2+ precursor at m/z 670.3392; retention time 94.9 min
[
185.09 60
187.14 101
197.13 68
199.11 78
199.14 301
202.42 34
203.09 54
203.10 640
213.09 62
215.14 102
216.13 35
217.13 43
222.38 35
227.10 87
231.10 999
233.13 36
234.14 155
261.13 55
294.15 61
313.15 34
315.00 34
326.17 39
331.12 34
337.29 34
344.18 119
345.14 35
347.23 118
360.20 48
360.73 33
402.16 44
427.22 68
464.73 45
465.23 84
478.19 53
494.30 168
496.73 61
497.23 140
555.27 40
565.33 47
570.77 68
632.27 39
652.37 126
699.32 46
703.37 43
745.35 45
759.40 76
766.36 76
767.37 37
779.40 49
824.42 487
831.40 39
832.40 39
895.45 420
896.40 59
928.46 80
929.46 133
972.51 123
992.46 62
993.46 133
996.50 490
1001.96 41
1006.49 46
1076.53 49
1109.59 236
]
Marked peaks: y2 +SK (234.14), y3 +L (347.23), y4 +F (494.30), y5 +A (565.33), y6 +S (652.37), y8 +GD (824.42), y9 +A (895.45), y10 +T (996.50), y11 +L (1109.59), b2 +TE (231.10), b3 +L (344.18), b10 (993.46), y2-H2O (216.13), b2-H2O (213.09), b3-H2O (326.17), b4-H2O (427.22), a2 (203.10), internal LT-CO (187.14), internal LT-H2O (197.13), internal LT (215.14), internal AGDS (331.12), internal TAGD (345.14)
Candidates, best first:
- TELTAGDSAFLSK (secure, 99%)
Mods: none
Molecular formula: C58H94N14O22
Precursor error: -2.1 ppm
Matched intensity: 64%
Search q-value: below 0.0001
Protein's organism: Chlorobaculum tepidum
Measured neutral mass: 1338.664 Da
Order not fixed by the main ion series: T1-E2, G6-D7, S12-K13

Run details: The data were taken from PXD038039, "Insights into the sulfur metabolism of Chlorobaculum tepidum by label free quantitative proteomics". In terms of species, the sample is from Chlorobaculum tepidum TLS. Conditions of this sample: material: whole cell lysate; time: 20 hours post incubation. Proteins were proteolysed with trypsin. Precursors were fragmented using HCD.